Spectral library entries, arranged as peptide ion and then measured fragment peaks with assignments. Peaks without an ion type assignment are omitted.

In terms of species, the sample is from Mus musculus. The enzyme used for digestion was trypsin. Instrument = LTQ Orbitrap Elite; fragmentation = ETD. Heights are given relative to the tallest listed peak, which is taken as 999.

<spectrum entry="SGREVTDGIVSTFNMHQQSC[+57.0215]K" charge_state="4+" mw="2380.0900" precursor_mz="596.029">
<productMz>318.188 378.156 447.234 506.216 508.709 632.765 647.348 676.284 683.858 740.870 762.375 810.882 811.381 819.383 868.397 874.927 902.365 903.385 932.487 938.951 1002.981 1017.429 1031.548 1032.960 1046.498 1118.573 1126.528 1366.693</productMz>
<RelativeIntensity>999 778 401 728 861 512 664 848 292 715 457 260 382 425 789 275 409 267 265 752 786 458 903 702 455 628 767 722</RelativeIntensity>
<ann>"c3" "z3" "c4" "z4" "z8^2+" "z10^2+" "c6" "z11^2+" "c13^2+" "c14^2+" "c7" "z14^2+" "z14^2+ M+1" "c8" "z15^2+" "c16^2+" "z7" "z7+H" "c9" "c17^2+" "c18^2+" "z8+H" "c10" "z18^2+" "c19^2+" "c11" "c20^2+" "c13"</ann>
</spectrum>
ID confidence: almost certain

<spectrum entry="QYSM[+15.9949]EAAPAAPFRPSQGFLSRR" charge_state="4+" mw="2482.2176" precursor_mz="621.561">
<productMz>146.092 159.100 175.118 309.156 315.201 402.234 594.330 667.864 672.267 719.406 743.306 751.911 780.383 787.422 871.468 883.423 971.508 982.426 1041.995 1085.524 1086.028 1088.545 1089.045 1150.521 1163.580 1164.072 1170.089 1170.582 1188.659 1297.590 1335.728 1503.815</productMz>
<RelativeIntensity>300 425 101 676 289 77 541 410 75 122 90 233 79 84 101 108 83 258 89 270 415 546 999 361 406 696 399 769 224 355 163 110</RelativeIntensity>
<ann>"c1" "z1" "y1" "c2" "z2" "z3" "z10^2+" "z11^2+" "c5" "z6" "c6" "z13^2+" "z21^3+" "z14^2+" "z16^2+" "c16^2+" "z18^2+" "c9" "c19^2+" "c20^2+" "c20^2+ M+1" "z20^2+" "z20^2+ M+1" "c11" "c21^2+" "c21^2+ M+1" "z21^2+" "z21^2+ M+1" "z10+H" "c12" "z11+H" "z13+H"</ann>
</spectrum>
ID confidence: almost certain

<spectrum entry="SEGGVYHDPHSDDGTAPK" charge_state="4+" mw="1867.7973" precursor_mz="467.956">
<productMz>131.093 234.108 244.164 291.129 299.184 315.201 348.151 400.231 416.251 447.219 548.742 562.241 572.276 589.253 592.256 649.776 687.304 712.306 735.796 747.339 761.829 774.335 786.314 790.354 870.372</productMz>
<RelativeIntensity>214 106 166 458 423 219 323 365 102 249 999 469 287 230 355 321 350 227 399 491 403 729 350 339 384</RelativeIntensity>
<ann>"z1" "c2" "y2" "c3" "z3" "y3" "c4" "z4" "y4" "c5" "c10^2+" "z11^2+" "z6" "z17^3+" "c11^2+" "c12^2+" "z7" "z13^2+" "c14^2+" "c7" "z14^2+" "z8" "c15^2+" "z15^2+" "c17^2+"</ann>
</spectrum>
ID confidence: almost certain

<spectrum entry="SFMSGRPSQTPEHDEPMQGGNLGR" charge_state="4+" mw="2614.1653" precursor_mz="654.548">
<productMz>159.100 329.205 443.248 500.269 527.228 557.292 647.791 661.813 685.348 686.360 730.337 780.386 787.850 811.360 816.386 838.045 838.377 875.388 875.889 918.899 919.409 966.416 995.472 1030.449 1042.481 1045.486 1087.478 1144.497 1157.508 1229.545 1322.612 1622.721</productMz>
<RelativeIntensity>784 667 821 145 410 156 311 159 491 128 999 222 554 623 140 132 284 187 325 222 321 438 607 171 496 647 687 501 539 724 313 225</RelativeIntensity>
<ann>"z1" "z3" "z4" "z5" "c5" "z6" "z12^2+" "c12^2+" "z7" "z7+H" "c13^2+" "c7" "c14^2+" "z15^2+" "z8" "z23^3+" "z23^3+ M+1" "z16^2+" "z16^2+ M+1" "z17^2+" "z17^2+ M+1" "c17^2+" "c9" "c18^2+" "z10" "z19^2+" "c20^2+" "c21^2+" "z11" "c23^2+" "c12" "z15+H"</ann>
</spectrum>
ID confidence: almost certain

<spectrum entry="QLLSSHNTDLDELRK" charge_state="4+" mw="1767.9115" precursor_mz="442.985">
<productMz>146.092 147.113 259.176 287.195 322.678 372.260 379.220 400.279 436.733 449.742 459.292 487.257 507.255 529.321 544.278 546.324 563.796 612.807 621.309 644.347 656.326 683.384 685.831 699.840 742.372 757.427 758.439 797.428 812.925 820.423 898.472 974.510 1013.500 1088.555 1126.589 1241.604 1242.618 1312.646 1370.659 1512.768 1624.844 1625.838 1640.851</productMz>
<RelativeIntensity>195 120 378 787 216 436 857 782 766 142 165 430 249 875 964 156 404 202 985 276 190 999 845 395 853 311 363 398 393 854 747 189 644 390 259 200 241 98 94 156 119 159 175</RelativeIntensity>
<ann>"c1" "y1" "c2" "z2" "z5^2+" "c3" "z6^2+" "z3" "z7^2+" "c8^2+" "c4" "z8^2+" "c9^2+" "z4" "z9^2+" "c5" "c10^2+" "z10^2+" "c11^2+" "z5" "z11^2+" "c6" "c12^2+" "z12^2+" "c13^2+" "z6" "z6+H" "c7" "z14^2+" "c14^2+" "c8" "z8+H" "c9" "z9+H" "c10" "c11" "c11 M+1" "z11+H" "c12" "z13+H" "z14" "z14+H" "y14"</ann>
</spectrum>
ID confidence: almost certain

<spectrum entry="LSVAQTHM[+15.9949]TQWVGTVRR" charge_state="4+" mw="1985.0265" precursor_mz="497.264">
<productMz>159.100 315.201 317.218 388.256 414.269 429.247 493.276 501.756 515.319 516.314 543.800 565.785 572.341 590.633 617.315 619.646 619.981 685.847 708.358 736.370 736.871 754.421 787.394 800.403 800.899 835.922 836.924 857.485 901.456 914.977 928.978 929.472 1002.504 1087.598 1130.558 1234.634 1371.699 1472.745 1473.744 1672.839</productMz>
<RelativeIntensity>436 105 105 76 48 111 250 210 75 402 221 101 71 47 924 50 77 203 89 359 403 999 60 65 104 111 447 86 191 550 65 131 191 114 96 403 84 157 163 115</RelativeIntensity>
<ann>"z1" "z2" "c3" "c4" "z3" "z7^2+" "z8^2+" "c9^2+" "z4" "c5" "z9^2+" "c10^2+" "z5" "z15^3+" "z10^2+" "z16^3+" "z16^3+ M+1" "z11^2+" "c12^2+" "z12^2+" "c13^2+" "c7" "c14^2+" "z13^2+" "z13^2+ M+1" "z14^2+" "c15^2+" "z7" "c8" "c16^2+" "z16^2+" "z16^2+ M+1" "c9" "z9+H" "c10" "z10+H" "z11+H" "c13" "c13 M+1" "c15"</ann>
</spectrum>
ID confidence: almost certain